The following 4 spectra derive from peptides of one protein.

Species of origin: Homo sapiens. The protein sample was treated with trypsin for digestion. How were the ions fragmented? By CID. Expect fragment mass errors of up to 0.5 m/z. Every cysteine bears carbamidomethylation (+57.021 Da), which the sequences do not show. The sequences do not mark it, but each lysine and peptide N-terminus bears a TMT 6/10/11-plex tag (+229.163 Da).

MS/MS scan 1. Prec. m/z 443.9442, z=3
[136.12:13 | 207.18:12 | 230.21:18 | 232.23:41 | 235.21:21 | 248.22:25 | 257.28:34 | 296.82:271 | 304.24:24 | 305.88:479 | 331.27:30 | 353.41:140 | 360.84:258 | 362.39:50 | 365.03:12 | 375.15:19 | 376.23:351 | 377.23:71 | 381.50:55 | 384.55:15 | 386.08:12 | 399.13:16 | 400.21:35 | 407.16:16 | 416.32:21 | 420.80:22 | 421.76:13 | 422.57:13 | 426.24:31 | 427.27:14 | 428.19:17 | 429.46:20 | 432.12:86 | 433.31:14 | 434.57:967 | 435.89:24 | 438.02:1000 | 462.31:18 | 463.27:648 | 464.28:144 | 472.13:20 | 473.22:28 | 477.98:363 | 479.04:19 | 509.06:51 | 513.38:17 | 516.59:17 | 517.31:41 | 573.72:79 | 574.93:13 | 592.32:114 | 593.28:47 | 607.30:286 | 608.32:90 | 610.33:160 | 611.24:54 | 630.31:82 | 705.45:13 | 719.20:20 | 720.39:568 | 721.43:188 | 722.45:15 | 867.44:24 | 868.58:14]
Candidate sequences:
1. TIYLFSK (secure, 98%)
Fragment matches: 232.23 is y2++ | 305.88 is y3++ | 331.27 is b1+ | 353.41 is y4-H2O++ | 360.84 is b4++ | 362.39 is y4++ | 376.23 is y1+ | 377.23 is y1+ isotope | 416.32 is a2+ | 426.24 is b2-H2O+ | 434.57 is b5++ | 438.02 is precursor-H2O+++ | 463.27 is y2+ | 464.28 is y2+ isotope | 477.98 is b6++ | 592.32 is y3-H2O+ | 607.30 is b3+ | 608.32 is b3+ isotope | 610.33 is y3+ | 611.24 is y3+ isotope | 720.39 is b4+ | 721.43 is b4+ isotope | 867.44 is b5+ | 868.58 is b5+ isotope

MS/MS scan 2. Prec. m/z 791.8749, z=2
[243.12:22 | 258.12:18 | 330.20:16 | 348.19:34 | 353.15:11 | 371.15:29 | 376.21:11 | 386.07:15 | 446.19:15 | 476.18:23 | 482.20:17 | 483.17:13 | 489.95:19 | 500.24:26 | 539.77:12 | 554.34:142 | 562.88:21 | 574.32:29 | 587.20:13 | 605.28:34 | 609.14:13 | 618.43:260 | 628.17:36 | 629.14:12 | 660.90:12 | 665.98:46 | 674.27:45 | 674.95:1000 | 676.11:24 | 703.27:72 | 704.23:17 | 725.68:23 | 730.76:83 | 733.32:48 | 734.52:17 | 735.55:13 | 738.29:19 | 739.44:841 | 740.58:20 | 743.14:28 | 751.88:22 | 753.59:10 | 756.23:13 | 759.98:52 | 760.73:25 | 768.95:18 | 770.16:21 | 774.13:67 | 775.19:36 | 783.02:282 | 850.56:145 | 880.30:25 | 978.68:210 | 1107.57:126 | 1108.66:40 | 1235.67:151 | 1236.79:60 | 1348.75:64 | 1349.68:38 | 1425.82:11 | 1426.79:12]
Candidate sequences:
1. SEQEFQEQLES (secure, 99%)
Fragment matches: 348.19 is y3+ | 476.18 is y4+ | 574.32 is b3+ | 605.28 is y5+ | 703.27 is b4+ | 704.23 is b4+ isotope | 733.32 is y6+ | 783.02 is precursor-H2O++ | 850.56 is b5+ | 880.30 is y7+ | 978.68 is b6+ | 1107.57 is b7+ | 1108.66 is b7+ isotope | 1235.67 is b8+ | 1236.79 is b8+ isotope | 1348.75 is b9+ | 1349.68 is b9+ isotope

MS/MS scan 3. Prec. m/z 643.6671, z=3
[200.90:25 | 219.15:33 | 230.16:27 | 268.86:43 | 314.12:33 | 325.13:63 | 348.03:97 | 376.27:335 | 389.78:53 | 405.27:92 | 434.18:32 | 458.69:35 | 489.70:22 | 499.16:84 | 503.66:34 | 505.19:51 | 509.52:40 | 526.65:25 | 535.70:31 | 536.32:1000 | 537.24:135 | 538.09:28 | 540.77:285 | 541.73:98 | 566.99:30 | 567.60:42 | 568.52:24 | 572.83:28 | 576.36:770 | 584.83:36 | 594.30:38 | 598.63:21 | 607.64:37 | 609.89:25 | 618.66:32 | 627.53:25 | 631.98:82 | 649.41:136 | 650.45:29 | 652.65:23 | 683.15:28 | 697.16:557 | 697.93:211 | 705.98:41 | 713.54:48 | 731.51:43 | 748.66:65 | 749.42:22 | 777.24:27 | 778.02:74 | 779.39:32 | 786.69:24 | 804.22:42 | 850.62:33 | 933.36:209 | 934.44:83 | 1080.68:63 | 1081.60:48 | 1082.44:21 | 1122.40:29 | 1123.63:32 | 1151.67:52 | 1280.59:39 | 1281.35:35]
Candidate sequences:
1. LSENMEFAELCK (secure, 99%)
Fragment matches: 376.27 is y1+ | 499.16 is y6++ | 536.32 is y2+ | 537.24 is y2+ isotope | 540.77 is b7++ | 576.36 is b8++ | 631.98 is b9-H2O++ | 649.41 is y3+ | 650.45 is y3+ isotope | 697.16 is b10++ | 933.36 is b6+ | 934.44 is b6+ isotope | 1080.68 is b7+ | 1081.60 is b7+ isotope | 1151.67 is b8+ | 1280.59 is b9+

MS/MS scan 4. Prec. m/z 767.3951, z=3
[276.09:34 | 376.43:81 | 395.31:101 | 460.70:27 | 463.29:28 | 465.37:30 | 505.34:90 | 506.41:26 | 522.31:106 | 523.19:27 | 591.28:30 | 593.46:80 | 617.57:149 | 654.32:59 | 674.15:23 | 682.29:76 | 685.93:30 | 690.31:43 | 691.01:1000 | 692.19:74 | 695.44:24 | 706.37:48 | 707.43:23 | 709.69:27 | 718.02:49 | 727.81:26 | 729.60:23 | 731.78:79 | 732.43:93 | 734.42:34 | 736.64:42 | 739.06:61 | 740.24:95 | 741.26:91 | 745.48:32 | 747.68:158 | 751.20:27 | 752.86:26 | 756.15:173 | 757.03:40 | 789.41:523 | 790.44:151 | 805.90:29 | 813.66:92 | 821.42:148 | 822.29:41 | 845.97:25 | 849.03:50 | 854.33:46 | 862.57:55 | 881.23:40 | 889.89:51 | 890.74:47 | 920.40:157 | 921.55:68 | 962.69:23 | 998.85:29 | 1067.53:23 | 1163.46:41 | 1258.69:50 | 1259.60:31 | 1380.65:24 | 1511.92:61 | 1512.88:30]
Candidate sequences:
1. IYAEDPSNNFMPVAGPLVH (probable, 90%)
Fragment matches: 395.31 is y8++ | 460.70 is y9++ | 465.37 is y4+ | 522.31 is y5+ | 523.19 is y5+ isotope | 591.28 is y11++ | 593.46 is y6+ | 617.57 is b9++ | 691.01 is b10++ | 706.37 is b4+ | 707.43 is b4+ isotope | 740.24 is y14++ | 747.68 is b11-H2O++ | 756.15 is b11++ | 789.41 is y8+ | 790.44 is y8+ isotope | 821.42 is b5+ | 822.29 is b5+ isotope | 862.57 is y16++ | 920.40 is y9+ | 921.55 is y9+ isotope | 1067.53 is y10+ | 1380.65 is b10+

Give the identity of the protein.
Methylcrotonoyl-CoA carboxylase subunit alpha, mitochondrial (MCCC1, Q96RQ3).

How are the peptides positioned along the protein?
LSENMEFAELCK (132-143), SEQEFQEQLES (220-230), IYAEDPSNNFMPVAGPLVH (386-404), TIYLFSK (617-623).

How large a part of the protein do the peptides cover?
49 out of 725 residues (7%).